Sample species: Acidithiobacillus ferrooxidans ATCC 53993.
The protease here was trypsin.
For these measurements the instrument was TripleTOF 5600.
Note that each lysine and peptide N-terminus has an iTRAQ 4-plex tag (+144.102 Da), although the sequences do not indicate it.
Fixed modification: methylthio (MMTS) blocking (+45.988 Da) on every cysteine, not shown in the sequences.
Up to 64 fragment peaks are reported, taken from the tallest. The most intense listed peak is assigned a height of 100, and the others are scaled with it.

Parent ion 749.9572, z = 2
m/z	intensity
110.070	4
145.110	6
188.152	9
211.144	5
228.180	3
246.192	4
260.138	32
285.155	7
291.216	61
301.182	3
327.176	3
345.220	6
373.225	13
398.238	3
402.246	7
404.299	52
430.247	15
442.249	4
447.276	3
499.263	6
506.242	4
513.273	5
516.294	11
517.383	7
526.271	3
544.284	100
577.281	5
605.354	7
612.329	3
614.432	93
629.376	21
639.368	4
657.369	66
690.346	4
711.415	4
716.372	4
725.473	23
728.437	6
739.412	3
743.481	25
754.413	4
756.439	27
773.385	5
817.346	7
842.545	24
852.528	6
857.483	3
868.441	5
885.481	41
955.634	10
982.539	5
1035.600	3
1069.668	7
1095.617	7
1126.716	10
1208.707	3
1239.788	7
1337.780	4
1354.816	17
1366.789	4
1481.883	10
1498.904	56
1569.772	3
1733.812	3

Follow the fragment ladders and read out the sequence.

Precursor m/z = 749.9572, charge = 2+, neutral mass = 1497.900 Da.

The y series is read from the C-terminus and starts from water plus a proton (19.018):
y1 291.216: +272.198 = K(+144.10)
y2 404.299: +113.083 = L/I
y3 517.383: +113.084 = L/I
y4 614.432: +97.049 = P
y5 743.481: +129.049 = E
y6 842.545: +99.064 = V
y7 955.634: +113.089 = L/I
y8 1069.668: +114.034 = N
y10 1239.788: +170.120 = tentatively A + V, or G + L/I, order unknown
Beyond the last y ion, up to the whole peptide (MH+): 259.12 = D with the terminal +144.10

b ladder as read from the N-terminus, with a proton (1.007) as the base:
b1 260.138: +259.131 = D with the terminal +144.10
b2 373.225: +113.087 = L/I
b3 430.247: +57.022 = G
b4 544.284: +114.037 = N
b5 657.369: +113.085 = L/I
b6 756.439: +99.070 = V
b7 885.481: +129.042 = E
b8 982.539: +97.058 = P
b9 1095.617: +113.078 = L/I
b10 1208.707: +113.090 = L/I
Step from the final b ion to the whole peptide (MH+ - H2O): 272.19 = K(+144.10)

Match: DLGNLVEPIIK, calculated mass 1497.901 Da. Note that the steps do not separate L from I.

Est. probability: 0.99
What each peak is: 544.284 -> b4, 614.432 -> y4, 657.369 -> b5, 291.216 -> y1, 1498.904 -> p, 404.299 -> y2, 885.481 -> b7, 260.138 -> b1, 756.439 -> b6, 743.481 -> y5, 842.545 -> y6, 725.473 -> y5-H2O, 629.376 -> a5, 430.247 -> b3, 373.225 -> b2, 516.294 -> a4, 1126.716 -> y9, 955.634 -> y7, 517.383 -> y3, 402.246 -> a3, 285.155 -> internal-LGN, 1069.668 -> y8, 1095.617 -> b9, 1239.788 -> y10, 345.220 -> a2, 145.110 -> whole tag, 868.441 -> b7-NH3, 211.144 -> internal-PI, 982.539 -> b8, 639.368 -> b5-H2O, 739.412 -> b6-NH3, 1208.707 -> b10, 857.483 -> a7, 398.238 -> internal-LGNL, 526.271 -> b4-H2O